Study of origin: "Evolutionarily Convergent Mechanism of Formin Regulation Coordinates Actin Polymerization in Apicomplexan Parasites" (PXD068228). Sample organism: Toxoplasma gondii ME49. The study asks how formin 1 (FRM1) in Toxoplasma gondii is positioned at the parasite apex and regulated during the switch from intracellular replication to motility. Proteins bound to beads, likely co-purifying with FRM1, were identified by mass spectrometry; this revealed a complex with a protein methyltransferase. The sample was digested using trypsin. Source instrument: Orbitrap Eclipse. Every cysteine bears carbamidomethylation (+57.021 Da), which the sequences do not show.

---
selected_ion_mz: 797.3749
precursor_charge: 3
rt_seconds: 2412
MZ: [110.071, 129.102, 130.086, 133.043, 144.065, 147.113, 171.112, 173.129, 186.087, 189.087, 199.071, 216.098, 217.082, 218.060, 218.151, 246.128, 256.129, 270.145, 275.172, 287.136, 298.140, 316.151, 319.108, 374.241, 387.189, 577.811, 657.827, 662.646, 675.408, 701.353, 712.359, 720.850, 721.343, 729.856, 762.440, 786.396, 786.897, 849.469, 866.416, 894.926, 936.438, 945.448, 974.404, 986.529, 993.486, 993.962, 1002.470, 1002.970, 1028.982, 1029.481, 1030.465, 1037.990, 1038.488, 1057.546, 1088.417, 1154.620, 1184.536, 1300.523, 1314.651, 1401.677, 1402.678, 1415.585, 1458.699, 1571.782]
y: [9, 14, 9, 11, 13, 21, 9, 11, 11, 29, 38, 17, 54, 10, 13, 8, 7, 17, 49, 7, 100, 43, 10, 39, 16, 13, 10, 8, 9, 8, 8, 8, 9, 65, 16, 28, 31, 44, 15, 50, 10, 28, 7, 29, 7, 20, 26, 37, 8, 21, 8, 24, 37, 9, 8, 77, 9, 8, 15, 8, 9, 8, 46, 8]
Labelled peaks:
147.11 y_1
218.15 y_2
275.17 y_3
374.24 y_4
675.41 y_7
762.44 y_8
849.47 y_9
986.53 y_10
1154.62 y_12
577.81 y_12++
1314.65 y_13
657.83 y_13++
1401.68 y_14
701.35 y_14++
1458.70 y_15
729.86 y_15++
1571.78 y_16
786.40 y_16++
866.42 y_17++
894.93 y_18++
945.45 y_19++
1002.47 y_20++
1037.99 y_21++
217.08 b_2
316.15 b_3
387.19 b_4
129.10 y_1-H2O
130.09 y_1-NH3
720.85 y_15-H2O++
721.34 y_15-NH3++
936.44 y_19-H2O++
993.96 y_20-NH3++
1028.98 y_21-H2O++
1029.48 y_21-NH3++
199.07 b_2-H2O
298.14 b_3-H2O
189.09 a_2
171.11 internal VA
186.09 internal AN
216.10 internal NT
218.06 internal GC
287.14 internal ANT
319.11 internal TGC
110.07 imm H
133.04 imm C(cam)
786.90 y_16++ M+1
1002.97 y_20++ M+1
1038.49 y_21++ M+1
1402.68 y_14 M+1
Proposed peptide: DTVANTGCIGSCPAHSSTTVVGAK
ID confidence: almost certain
Alternative assignments: none close
PTMs: only the fixed ones | Formula: C96H160N30O37S2 | Precursor mass error: +1.1 ppm | Explained intensity: 90% | Bond coverage: 19 of 23 | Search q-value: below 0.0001